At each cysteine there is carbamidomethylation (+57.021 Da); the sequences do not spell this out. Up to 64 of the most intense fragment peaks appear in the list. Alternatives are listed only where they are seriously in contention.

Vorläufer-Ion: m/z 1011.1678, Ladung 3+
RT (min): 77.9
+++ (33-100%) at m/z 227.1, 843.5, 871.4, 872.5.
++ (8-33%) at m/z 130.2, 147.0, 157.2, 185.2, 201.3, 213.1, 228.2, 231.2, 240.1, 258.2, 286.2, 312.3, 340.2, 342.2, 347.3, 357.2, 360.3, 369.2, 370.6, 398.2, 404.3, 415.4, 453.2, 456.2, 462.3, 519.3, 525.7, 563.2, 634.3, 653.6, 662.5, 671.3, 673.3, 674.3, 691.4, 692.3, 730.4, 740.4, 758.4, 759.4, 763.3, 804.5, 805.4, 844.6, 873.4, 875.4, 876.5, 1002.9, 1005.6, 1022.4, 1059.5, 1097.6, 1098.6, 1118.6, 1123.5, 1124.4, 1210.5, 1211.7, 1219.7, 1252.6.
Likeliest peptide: RAEVSQSIPEILAEQQETM[Oxidation]ALQTDAEK (confidence 99%)
Modified residues: oxidation on M19
Molecular formula: C126H211N35O49S
Calculated monoisotopic mass: 3030.4816 Da
Intensity explained: 53%
Bonds covered: 17 of 26
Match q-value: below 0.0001
Stretches of unproven order: R1-E3, S5-Q6, P9-E10, A13-Q16, A25-E26
Matched peaks: 871.4 -> b8 | 872.5 -> b8 isotope | 843.5 -> a8 | 340.2 -> b3-17 | 563.2 -> y5 | 1097.6 -> b10 | 691.4 -> y6 | 258.2 -> y2-18 | 1098.6 -> b10 isotope | 462.3 -> y4 | 875.4 -> y8 | 147.0 -> y1 | 804.5 -> y7 | 758.4 -> b7 | 740.4 -> b7-18 | 347.3 -> y3 | 456.2 -> b4 | 671.3 -> b6 | 692.3 -> y6 isotope | 673.3 -> y6-18 | 1252.6 -> y11 | 662.5 -> b12^2 | 1022.4 -> y9 | 730.4 -> a7 | 357.2 -> b3 | 1123.5 -> y10

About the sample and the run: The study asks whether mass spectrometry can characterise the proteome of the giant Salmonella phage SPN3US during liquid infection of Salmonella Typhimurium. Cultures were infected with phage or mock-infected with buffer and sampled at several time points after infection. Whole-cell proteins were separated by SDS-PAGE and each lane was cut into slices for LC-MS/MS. Experimental condition: organism: Salmonella enterica serovar Typhimurium; material: cells; medium: M9CA medium with glucose. Enzymatic digestion was performed using trypsin. The spectra were recorded on Orbitrap Fusion Lumos. Fragments were measured at unit resolution, so match them within 0.5 m/z.